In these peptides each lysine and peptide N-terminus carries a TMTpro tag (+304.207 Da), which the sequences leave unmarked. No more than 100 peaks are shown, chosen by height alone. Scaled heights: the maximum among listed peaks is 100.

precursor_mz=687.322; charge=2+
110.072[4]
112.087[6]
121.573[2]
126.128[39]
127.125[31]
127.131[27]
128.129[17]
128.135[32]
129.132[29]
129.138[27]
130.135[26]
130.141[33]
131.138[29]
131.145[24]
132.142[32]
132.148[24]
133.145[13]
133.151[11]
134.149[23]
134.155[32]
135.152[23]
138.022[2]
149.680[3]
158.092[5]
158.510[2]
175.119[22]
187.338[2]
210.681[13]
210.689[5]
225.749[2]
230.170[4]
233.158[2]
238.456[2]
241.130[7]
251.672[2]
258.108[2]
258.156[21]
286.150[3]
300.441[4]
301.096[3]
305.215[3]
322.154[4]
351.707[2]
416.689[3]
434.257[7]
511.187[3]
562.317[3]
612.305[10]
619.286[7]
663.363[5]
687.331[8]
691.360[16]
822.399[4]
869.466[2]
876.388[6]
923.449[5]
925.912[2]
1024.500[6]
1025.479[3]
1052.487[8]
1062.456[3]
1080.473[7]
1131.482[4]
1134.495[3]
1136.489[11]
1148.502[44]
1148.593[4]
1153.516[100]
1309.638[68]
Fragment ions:
y1+: 175.12
y2+: 322.15
b1+: 434.26
b2+: 562.32
b3+: 691.36
b4+: 822.40
b5+: 923.45
b6+: 1052.49
y1-NH3+: 158.09
y2-CH4SO+: 258.16
y5-CH4SO+: 619.29
y7-CH4SO+: 876.39
a3+: 663.36
a6+: 1024.50
immonium R-NH3: 112.09
whole tag: 305.22
tag reporter: 126.13
tag reporter: 127.13
tag reporter: 127.13
tag reporter: 128.13
tag reporter: 128.14
tag reporter: 129.13
tag reporter: 129.14
tag reporter: 130.14
tag reporter: 130.14
tag reporter: 131.14
tag reporter: 131.15
tag reporter: 132.14
tag reporter: 132.15
tag reporter: 133.15
tag reporter: 133.15
tag reporter: 134.15
tag reporter: 134.16
tag reporter: 135.15
Top hit: EQEMTEM[+15.9949]R
Posterior probability: 0.99
Theoretical neutral mass: 1372.6287 Da; Share of listed intensity explained: 64%; Bonds covered: 7 of 7; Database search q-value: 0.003; Source protein: Lamin-B2 (LMNB2, Q03252); Location: 357-364; Organism: Homo sapiens; Residues the ladder does not order: none

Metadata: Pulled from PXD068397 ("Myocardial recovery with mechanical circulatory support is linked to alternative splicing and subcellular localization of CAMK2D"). Sampled organism(s): Homo sapiens. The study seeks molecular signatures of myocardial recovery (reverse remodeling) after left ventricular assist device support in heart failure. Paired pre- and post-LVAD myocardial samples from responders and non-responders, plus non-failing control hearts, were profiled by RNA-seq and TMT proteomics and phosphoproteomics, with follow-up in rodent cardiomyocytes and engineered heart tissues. The digesting enzyme was trypsin. Spectra were acquired on Q Exactive HF-X. Fragments with a clear isotope pattern were recalculated as singly charged ions.